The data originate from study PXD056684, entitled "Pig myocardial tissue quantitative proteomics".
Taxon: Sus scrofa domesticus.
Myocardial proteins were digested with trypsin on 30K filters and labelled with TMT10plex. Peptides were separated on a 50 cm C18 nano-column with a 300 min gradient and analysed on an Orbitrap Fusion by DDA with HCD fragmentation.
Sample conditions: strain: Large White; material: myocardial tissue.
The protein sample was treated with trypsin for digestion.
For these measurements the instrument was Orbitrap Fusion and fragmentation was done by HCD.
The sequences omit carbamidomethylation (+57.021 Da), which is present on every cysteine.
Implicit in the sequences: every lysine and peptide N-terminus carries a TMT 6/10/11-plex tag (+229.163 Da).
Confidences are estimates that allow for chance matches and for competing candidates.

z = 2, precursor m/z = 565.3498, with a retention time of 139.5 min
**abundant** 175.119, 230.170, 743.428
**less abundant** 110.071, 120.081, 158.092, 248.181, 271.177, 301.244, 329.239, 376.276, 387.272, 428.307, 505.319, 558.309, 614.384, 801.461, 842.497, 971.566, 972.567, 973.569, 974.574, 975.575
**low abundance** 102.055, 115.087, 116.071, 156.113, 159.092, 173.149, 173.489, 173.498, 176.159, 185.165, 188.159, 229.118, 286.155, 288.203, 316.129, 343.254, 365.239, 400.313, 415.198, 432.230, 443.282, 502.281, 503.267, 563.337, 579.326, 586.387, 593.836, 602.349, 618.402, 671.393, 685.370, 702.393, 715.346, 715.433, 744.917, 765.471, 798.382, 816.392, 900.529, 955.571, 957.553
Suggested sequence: VVWEVLR (confident)
Modifications: only the fixed ones
Formula: C51[13C]4H89N12[15N]O12
Mass error: -0.7 ppm
Share of listed intensity explained: 50%
Bond coverage: 6 of 6
Order not shown by the fragments: none
Explained peaks: 102.055 [immonium E], 158.092 [y1-NH3+], 159.092 [immonium W], 175.119 [y1+], 230.170 [whole tag], 271.177 [y2-NH3+], 288.203 [y2+], 301.244 [a1+], 329.239 [b1+], 387.272 [y3+], 400.313 [a2+], 415.198 [int(VWE)], 428.307 [b2+], 586.387 [a3+], 614.384 [b3+], 685.370 [y5-NH3+], 702.393 [y5+], 715.433 [a4+], 743.428 [b4+], 801.461 [y6+], 842.497 [b5+]